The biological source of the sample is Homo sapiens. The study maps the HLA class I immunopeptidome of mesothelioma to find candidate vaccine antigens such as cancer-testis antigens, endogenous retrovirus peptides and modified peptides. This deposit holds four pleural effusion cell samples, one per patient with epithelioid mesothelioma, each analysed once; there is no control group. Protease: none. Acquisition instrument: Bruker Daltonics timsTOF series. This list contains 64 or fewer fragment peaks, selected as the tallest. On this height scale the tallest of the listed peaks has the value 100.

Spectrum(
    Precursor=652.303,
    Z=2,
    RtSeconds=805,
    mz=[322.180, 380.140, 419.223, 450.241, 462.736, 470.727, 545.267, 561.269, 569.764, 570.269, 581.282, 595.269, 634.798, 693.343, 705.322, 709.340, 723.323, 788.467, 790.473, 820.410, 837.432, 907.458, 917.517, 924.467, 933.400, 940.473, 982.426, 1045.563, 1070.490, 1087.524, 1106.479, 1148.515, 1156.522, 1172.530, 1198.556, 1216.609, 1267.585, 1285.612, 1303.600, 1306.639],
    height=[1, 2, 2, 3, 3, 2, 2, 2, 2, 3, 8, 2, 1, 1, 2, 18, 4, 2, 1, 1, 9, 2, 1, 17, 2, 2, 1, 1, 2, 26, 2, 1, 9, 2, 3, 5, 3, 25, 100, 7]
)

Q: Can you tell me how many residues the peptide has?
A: 10 residues long.

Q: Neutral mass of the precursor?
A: Using (m/z − 1.00728) × 2, the mass is 1302.591 Da.

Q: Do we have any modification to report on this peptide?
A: No modifications to list.

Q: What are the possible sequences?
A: SEYSKQMQRF (99%)

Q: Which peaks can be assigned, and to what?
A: 1303.600 = precursor | 1087.524 = y8 | 709.340 = y5 | 924.467 = y7 | 837.432 = y6 | 581.282 = y4 | 723.323 = b6 | 450.241 = y3 | 462.736 = y7^2+ | 1198.556 = y9-18 | 380.140 = b3 | 419.223 = y6^2+ | 705.322 = b6-18 | 1070.490 = y8-17 | 569.764 = b9^2+ | 595.269 = b5 | 322.180 = y2 | 982.426 = b8 | 820.410 = y6-17

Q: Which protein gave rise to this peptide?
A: Histone deacetylase 1 (HDAC1, Q13547), residues 85 to 94; number of other genes with the same peptide: 1.

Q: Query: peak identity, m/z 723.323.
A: The peak at m/z 723.323 is the ion b6, which here means the first 6 residues (SEYSKQ), charge 1+.